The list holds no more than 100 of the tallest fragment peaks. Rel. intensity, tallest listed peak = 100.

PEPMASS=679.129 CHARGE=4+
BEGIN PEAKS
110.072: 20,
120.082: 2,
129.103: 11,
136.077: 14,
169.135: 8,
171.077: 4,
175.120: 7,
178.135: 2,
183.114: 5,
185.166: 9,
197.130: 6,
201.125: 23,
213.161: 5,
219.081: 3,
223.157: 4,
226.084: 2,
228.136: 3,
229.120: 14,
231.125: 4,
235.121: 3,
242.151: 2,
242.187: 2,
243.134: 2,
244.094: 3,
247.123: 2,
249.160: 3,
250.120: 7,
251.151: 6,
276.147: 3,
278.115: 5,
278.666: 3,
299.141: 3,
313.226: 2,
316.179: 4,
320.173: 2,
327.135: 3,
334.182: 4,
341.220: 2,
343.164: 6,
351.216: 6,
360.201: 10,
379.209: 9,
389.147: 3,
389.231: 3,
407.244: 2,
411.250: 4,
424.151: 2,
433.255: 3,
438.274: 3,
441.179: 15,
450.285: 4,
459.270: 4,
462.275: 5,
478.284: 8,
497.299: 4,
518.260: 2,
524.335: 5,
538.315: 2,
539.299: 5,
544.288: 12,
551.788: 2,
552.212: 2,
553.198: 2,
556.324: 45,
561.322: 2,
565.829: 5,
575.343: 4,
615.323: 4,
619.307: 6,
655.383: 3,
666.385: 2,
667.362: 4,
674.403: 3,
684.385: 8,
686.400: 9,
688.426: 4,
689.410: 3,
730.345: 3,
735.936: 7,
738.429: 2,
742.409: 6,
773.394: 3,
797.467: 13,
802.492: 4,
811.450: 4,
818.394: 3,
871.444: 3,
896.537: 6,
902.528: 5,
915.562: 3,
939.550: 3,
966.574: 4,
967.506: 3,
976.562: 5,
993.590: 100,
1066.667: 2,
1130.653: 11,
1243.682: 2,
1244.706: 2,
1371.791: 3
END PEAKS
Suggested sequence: VENYYLKGYIVGAIHPVIQPVGQR
How sure: high
Calculated mass: 2712.4752 Da | Matched intensity: 70% | Source protein: Raftlin-2 (RFTN2, Q52LD8) | Order taken from the database: V1-E2, Y4-L6, G8-I10, G12-I14, G22-Q23
Fragment annotation: y1 175.120 | y3 360.201 | y4 459.270 | y5 556.324 | y5^2 278.666 | y6 684.385 | y7 797.467 | y8 896.537 | y9 993.590 | y9^2 497.299 | y10 1130.653 | y10^2 565.829 | y13 1371.791 | y13^2 686.400 | y14^2 735.936 | y17^2 902.528 | y18^2 966.574 | b2 229.120 | b3 343.164 | y5-NH3 539.299 | y6-NH3 667.362 | y6-NH3^2 334.182 | y9-NH3 976.562 | a2 201.125 | PV-CO internal 169.135 | IV-CO internal 185.166 | PV internal 197.130 | IV internal 213.161 | IH-CO internal 223.157 | EN-H2O internal 226.084 | VGA internal 228.136 | HP internal 235.121 | IQ internal 242.151 | LK internal 242.187 | EN internal 244.094 | NY-CO internal 250.120 | IH internal 251.151 | NY internal 278.115 | YY-CO internal 299.141 | YY internal 327.135 | VIQ internal 341.220 | GAIH internal 379.209 | PVIQ internal 438.274 | NYY internal 441.179 | YLKG internal 462.275 | Imm-H 110.072 | Imm-Y 136.077

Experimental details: Material from Homo sapiens was analysed. Protease used: trypsin. Ions fragmented via HCD.